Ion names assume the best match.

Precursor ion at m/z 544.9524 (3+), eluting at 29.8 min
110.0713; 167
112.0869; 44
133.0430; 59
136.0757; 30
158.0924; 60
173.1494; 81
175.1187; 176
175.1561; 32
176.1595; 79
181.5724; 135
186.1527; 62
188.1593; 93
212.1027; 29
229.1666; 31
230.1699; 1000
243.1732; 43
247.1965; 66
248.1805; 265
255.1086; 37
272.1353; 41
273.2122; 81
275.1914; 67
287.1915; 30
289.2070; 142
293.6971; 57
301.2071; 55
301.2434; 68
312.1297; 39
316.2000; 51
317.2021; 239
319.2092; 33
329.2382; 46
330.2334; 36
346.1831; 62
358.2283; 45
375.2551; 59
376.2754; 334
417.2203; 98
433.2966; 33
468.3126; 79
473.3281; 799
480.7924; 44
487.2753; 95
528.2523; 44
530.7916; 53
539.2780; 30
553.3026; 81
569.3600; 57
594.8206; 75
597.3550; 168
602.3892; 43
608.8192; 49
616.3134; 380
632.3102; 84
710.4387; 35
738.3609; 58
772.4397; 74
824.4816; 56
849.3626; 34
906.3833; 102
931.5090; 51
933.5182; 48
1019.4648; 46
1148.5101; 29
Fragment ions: {"cleaved tag": 230.17, "y1": 175.12, "b3-NH3": 597.36, "y9": 906.38, "y4": 417.22, "y6": 632.31, "b2-NH3": 468.31, "a1": 301.24, "y3": 346.18, "y1-NH3": 158.09, "immonium C(cam)": 133.04, "b6-NH3": 824.48, "b9++": 608.82, "b1": 329.24, "y10": 1019.46, "immonium R-NH3": 112.09, "y5-NH3": 528.25, "b2++": 243.17, "y2-NH3": 272.14, "b4-NH3": 710.44, "y8": 849.36, "precursor-NH3+++": 539.28, "y11": 1148.51}
Candidate sequences: {"[TMT6plex]-VRELGGC[Carbamidomethyl]SQAGNR": 0.99}
Modified residues: a TMT 6/10/11-plex tag on the N-terminus and carbamidomethylation on C7; Formula: C62[13C]4H114N23[15N]O22S; Bond coverage: 9 of 12; Organism: Mus musculus; Measured neutral mass: 1631.835 Da; Order not shown by the fragments: G6-C7, S8-Q9, G11-N12

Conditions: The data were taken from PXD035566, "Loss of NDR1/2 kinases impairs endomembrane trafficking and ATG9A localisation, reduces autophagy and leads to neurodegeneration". Material from Mus musculus was analysed. Conditions of this sample: strain: C57BL/6J background; material: hippocampus; time: postnatal day 20; extract: total proteome (phospho-enrichment flow-through), high-pH reversed-phase fraction; tmt mix: 5 control and 5 Ndr1/2 double knockout hippocampi; fraction: high-pH fraction 4. Proteins were cut into peptides with trypsin. The spectra come from Orbitrap Eclipse, and fragmentation was by HCD.